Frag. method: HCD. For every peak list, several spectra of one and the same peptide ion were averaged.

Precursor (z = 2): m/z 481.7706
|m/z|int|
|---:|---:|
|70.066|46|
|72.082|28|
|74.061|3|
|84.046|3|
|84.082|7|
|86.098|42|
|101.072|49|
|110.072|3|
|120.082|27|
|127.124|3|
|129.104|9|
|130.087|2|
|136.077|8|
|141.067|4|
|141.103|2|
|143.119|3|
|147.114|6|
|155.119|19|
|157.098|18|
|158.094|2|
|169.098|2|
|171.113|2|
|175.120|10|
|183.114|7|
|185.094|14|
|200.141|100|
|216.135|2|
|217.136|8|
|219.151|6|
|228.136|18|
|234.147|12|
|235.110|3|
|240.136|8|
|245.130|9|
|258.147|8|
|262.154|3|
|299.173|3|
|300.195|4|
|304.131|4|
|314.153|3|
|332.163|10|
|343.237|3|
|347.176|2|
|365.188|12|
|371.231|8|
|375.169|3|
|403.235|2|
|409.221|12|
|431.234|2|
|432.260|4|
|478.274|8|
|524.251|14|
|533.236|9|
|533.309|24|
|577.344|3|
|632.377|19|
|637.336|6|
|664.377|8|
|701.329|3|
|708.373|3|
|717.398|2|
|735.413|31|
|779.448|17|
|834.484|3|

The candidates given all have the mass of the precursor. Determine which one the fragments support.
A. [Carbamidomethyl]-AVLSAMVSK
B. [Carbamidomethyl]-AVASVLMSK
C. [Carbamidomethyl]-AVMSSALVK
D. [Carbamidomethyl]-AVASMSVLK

The answer is B. Matched b and y ion counts: 5 for A, 10 for B, 5 for C and 7 for D.

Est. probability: 99%
What each peak is:
147.114 y1
234.147 y2
365.188 y3
478.274 y4
577.344 y5
664.377 y6
735.413 y7
834.484 y8
228.136 b2
299.173 b3
129.104 y1-18
130.087 y1-17
216.135 y2-18
347.176 y3-18
717.398 y7-18
101.072 a1
200.141 a2
143.119 internal-VA-28
171.113 internal-VA
217.136 internal-LM-28
240.136 internal-VAS-18
245.130 internal-LM
258.147 internal-VAS
300.195 internal-SVL
314.153 internal-LMS-18
332.163 internal-LMS
371.231 internal-ASVL
431.234 internal-SVLM
72.082 imm. V
84.082 imm. K-17
86.098 imm. L/I